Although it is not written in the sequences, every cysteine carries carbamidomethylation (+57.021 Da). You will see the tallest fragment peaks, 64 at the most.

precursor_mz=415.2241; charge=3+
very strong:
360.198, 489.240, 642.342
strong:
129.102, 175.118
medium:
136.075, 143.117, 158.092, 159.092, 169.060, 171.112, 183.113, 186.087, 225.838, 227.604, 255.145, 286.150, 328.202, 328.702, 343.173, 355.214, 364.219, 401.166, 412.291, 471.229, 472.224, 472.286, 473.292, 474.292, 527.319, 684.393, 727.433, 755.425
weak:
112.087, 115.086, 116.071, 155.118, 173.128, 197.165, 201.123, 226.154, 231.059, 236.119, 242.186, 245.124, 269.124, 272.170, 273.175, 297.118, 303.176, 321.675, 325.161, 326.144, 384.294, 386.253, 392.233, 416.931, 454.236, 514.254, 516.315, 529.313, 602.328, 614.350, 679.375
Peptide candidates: {"KLGIN(+0.98)DIEGQR": "99%"}
PTMs: deamidation on N5 | Formula: C52H90N16O19 | Error: -5.1 ppm | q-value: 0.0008 | Protein's organism: Homo sapiens | Measured neutral mass: 1242.650 Da
Marked peaks:
175.12: y1
303.18: y2
360.20: y3
489.24: y4
245.12: y4++
602.33: y5
242.19: b2
412.29: b4
527.32: b5
642.34: b6
321.68: b6++
755.43: b7
158.09: y1-NH3
286.15: y2-NH3
343.17: y3-NH3
471.23: y4-H2O
236.12: y4-H2O++
384.29: a4
614.35: a6
727.43: a7
143.12: internal LG-CO
171.11: internal LG
186.09: internal GQ
231.06: internal N(+0.98)D
401.17: internal GIN(+0.98)D
112.09: imm(R-NH3)

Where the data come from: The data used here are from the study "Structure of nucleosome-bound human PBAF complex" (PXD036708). The biological source of the sample is Homo sapiens. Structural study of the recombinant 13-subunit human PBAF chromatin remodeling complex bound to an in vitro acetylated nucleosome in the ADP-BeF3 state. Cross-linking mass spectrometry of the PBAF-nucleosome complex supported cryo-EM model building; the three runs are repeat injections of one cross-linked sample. The protein sample was treated with trypsin for digestion. Precursors were fragmented using HCD; instrument: Q Exactive.